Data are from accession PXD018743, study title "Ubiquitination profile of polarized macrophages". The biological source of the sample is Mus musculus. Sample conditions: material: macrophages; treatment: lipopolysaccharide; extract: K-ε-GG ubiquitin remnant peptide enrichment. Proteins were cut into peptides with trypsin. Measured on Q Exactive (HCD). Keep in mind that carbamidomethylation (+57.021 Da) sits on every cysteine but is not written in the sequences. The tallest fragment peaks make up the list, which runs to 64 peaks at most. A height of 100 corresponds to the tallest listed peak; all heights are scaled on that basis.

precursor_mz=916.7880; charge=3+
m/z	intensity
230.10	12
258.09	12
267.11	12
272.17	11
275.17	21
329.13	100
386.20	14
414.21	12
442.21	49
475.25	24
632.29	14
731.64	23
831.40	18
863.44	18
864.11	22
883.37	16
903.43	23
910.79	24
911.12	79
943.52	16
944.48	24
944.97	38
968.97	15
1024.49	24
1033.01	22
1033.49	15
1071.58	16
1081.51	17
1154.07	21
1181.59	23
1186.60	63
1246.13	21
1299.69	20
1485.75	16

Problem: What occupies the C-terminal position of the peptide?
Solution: The residue is lysine (K).

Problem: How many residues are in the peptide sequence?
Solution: It has 22 residues.

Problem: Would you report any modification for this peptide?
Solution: Yes. The peptide carries the following: a diglycine remnant of ubiquitin on K5.

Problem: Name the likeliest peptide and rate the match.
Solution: CPALK[GG]QAQDHWLDQQLNIAEQK
Reliability: high
Alternatives: none

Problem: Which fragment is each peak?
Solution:
ion	m/z
y2 +QK	275.17
y4 +AE	475.25
y8	943.52
y9 +Q	1071.58
y10 +D	1186.60
y11 +L	1299.69
y12 +W	1485.75
y16++	968.97
y17++ +Q	1033.01
y18++ +K[GG]	1154.07
y20++ +AL	1246.13
y21+++ +P	863.44
b2 +CP	258.09
b3 +A	329.13
b4 +L	442.21
b10++	632.29
b14++	903.43
y3-H2O	386.20
y17-NH3++	1024.49
a2	230.10
p-H2O+++	910.79
p-NH3+++	911.12